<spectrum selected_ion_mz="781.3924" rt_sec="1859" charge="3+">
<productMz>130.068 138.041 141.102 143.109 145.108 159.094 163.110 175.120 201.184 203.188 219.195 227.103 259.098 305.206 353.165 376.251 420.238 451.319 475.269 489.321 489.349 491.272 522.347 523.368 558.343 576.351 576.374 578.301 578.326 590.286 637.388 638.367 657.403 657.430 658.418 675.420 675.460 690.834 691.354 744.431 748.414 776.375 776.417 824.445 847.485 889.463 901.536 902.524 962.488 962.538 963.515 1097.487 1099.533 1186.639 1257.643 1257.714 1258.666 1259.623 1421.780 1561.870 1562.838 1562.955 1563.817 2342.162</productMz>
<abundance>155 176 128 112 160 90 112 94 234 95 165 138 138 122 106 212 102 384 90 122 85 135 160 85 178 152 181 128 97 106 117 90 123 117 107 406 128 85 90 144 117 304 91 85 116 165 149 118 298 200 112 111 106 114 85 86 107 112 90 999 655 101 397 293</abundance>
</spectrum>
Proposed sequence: [+304.2054]-DDRRDMESAHMNEK[+304.2054]
How sure: good
PTMs: an iTRAQ 8-plex tag on the N-terminus and an iTRAQ 8-plex tag on K14
Chemical formula: C80[13C]14H156N30[15N]2O33S2
Calculated mass: 2341.1364 Da
Error: +8.1 ppm
Share of listed intensity explained: 10%
Bonds covered: 6 of 13
Protein match: DEP domain-containing protein (Ahy_A08g038358, A0A445BT99)
Order taken from the database: D2-R3, M6-A9, H10-E13
Peak assignments:
420.238  b1
451.319  y1
690.834  b9^2
691.354  b3
847.485  b4
962.488  b5

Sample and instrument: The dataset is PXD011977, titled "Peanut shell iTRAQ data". Source organism: Arachis hypogaea. Protein digestion was performed with trypsin. Instrument used: TripleTOF 5600.